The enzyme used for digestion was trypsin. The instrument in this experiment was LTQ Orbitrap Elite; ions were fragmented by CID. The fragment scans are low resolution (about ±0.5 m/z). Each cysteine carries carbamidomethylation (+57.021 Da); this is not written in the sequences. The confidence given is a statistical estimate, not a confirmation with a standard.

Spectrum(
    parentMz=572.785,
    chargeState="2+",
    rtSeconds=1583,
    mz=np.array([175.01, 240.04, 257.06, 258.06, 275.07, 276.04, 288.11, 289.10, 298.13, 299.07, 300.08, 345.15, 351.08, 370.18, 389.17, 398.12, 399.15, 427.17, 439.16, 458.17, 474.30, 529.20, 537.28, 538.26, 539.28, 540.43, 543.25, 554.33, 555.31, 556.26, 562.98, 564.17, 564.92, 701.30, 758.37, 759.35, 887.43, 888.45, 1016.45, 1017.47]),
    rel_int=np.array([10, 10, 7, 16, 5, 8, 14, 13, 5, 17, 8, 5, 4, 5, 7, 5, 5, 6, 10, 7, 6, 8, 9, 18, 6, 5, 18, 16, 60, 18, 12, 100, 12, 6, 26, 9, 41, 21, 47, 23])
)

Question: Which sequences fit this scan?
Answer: {"KEEGYVYTR": "99%"}

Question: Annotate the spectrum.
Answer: y1 (175.01); b2-H2O (240.04); b2 (258.06); y2 (276.04); y5²⁺ (351.08); b3-NH3 (370.18); b4-NH3 (427.17); y3 (439.16); y4 (538.26); y4+i (539.28); precursor-H2O²⁺ (564.17); y5 (701.30); y6 (758.37); y6+i (759.35); y7 (887.43); y7+i (888.45); y8 (1016.45); y8+i (1017.47)